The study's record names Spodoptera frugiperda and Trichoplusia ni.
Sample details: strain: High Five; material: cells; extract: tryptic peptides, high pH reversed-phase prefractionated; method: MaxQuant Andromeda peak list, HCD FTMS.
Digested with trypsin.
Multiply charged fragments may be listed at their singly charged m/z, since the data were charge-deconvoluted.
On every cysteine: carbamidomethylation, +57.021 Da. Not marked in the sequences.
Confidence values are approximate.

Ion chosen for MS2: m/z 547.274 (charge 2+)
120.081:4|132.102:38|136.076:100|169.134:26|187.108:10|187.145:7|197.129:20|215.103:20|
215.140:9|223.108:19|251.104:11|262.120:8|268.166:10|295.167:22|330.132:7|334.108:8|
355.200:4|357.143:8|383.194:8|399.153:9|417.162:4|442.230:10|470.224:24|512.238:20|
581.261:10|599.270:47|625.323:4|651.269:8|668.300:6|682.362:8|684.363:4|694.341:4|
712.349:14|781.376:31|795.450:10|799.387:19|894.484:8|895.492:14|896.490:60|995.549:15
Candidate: SPDGLEISYI - 0.99
PTMs: none
Theoretical neutral mass: 1092.5339 Da
Matched intensity: 59%
Bonds covered: 6 of 9
Protein: Fatty acid-binding protein, muscle (LOC113493519, A0A7E5VGA5)
Position in protein: 97-106
Taxon: Trichoplusia ni
Neutral mass: 1092.533 Da
Annotation:
imm. Y	136.076
b6	599.270
y1	132.102
b8-H2O	781.376
b5	470.224
y2	295.167
internal-PDGLE	512.238
internal-SY-CO	223.108
b8	799.387
b7	712.349
internal-SY	251.104
b6-H2O	581.261
a5	442.230
b4	357.143
internal-PDGL	383.194
internal-PDGLEI	625.323
a7	684.363
b7-H2O	694.341